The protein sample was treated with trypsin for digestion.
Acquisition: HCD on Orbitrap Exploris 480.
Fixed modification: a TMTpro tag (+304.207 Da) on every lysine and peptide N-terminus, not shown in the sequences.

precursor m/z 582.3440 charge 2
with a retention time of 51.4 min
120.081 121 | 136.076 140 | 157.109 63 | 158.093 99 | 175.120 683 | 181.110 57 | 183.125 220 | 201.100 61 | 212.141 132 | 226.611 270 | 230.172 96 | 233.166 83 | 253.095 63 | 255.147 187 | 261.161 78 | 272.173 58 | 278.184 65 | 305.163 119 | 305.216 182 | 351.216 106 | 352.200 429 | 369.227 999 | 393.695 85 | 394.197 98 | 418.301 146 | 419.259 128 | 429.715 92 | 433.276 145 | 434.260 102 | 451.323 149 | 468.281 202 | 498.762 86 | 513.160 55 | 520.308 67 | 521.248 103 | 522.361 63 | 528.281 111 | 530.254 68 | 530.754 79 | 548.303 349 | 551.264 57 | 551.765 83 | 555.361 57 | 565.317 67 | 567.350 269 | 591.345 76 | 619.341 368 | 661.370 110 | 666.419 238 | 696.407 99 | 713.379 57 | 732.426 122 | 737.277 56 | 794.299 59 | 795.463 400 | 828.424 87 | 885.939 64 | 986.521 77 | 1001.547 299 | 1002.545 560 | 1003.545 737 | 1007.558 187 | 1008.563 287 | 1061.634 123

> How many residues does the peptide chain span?
A total of 7 residues.

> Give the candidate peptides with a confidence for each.
YVVEPPR (confidence 99%)

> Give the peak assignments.
175.120 (y1+) | 272.173 (y2+) | 369.227 (y3+) | 696.407 (y6+) | 468.281 (b1+) | 567.350 (b2+) | 666.419 (b3+) | 795.463 (b4+) | 157.109 (y1-H2O+) | 158.093 (y1-NH3+) | 255.147 (y2-NH3+) | 351.216 (y3-H2O+) | 352.200 (y3-NH3+) | 136.076 (imm(Y)) | 305.216 (tag ion)

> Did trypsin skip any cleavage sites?
Zero.